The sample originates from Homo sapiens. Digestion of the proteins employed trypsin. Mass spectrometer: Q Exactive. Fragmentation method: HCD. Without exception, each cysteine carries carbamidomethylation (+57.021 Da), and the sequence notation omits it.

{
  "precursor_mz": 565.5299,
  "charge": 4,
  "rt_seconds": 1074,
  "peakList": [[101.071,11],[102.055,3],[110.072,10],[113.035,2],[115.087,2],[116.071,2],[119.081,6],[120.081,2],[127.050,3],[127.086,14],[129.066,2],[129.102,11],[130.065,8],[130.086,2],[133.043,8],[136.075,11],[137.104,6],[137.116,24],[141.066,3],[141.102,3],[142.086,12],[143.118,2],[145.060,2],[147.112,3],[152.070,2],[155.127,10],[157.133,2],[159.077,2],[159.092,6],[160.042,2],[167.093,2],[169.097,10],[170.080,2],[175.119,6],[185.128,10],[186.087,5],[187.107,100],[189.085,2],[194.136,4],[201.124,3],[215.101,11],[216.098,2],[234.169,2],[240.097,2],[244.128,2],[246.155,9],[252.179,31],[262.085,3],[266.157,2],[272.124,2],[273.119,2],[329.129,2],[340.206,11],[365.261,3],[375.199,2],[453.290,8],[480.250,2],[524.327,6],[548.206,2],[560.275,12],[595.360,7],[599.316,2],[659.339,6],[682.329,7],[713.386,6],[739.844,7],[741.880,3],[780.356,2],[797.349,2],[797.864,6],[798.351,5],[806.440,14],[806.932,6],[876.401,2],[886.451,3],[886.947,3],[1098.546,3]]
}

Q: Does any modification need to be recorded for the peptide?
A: Yes, namely a heavy SILAC label on K10, a heavy SILAC label on K11 and a heavy SILAC label on K21.

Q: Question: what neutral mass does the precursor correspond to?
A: Multiplying (m/z − 1.00728) by 4 gives a neutral mass of 2258.090 Da.

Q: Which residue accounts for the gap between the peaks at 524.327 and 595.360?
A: Here the gap is 71.033, a match for alanine (A) with its residue mass of 71.037.

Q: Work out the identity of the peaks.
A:
- y1, 155.127
- y3, 340.206
- y4, 453.290
- y5, 524.327
- y6, 595.360
- y13²⁺, 713.386
- y15²⁺, 806.440
- y16²⁺, 886.451
- y19³⁺, 682.329
- b2, 215.101
- b3, 272.124
- y1-H2O, 137.116
- y2-NH3, 266.157
- a2, 187.107
- a3, 244.128
- imm. Q, 101.071
- imm. E, 102.055
- imm. C(cam), 133.043
- y16²⁺ M+1, 886.947

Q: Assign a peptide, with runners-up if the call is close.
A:
1) DVGDTCSVGK[Label:13C(6)15N(2)]K[Label:13C(6)15N(2)]DEEQAALGQK[Label:13C(6)15N(2)] (prob. 0.99)

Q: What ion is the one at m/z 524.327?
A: m/z 524.327 is due to y5, that is, the last 5 residues (ALGQK), charge 1+.

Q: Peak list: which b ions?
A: b2 and b3.

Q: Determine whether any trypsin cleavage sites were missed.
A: Count: 0.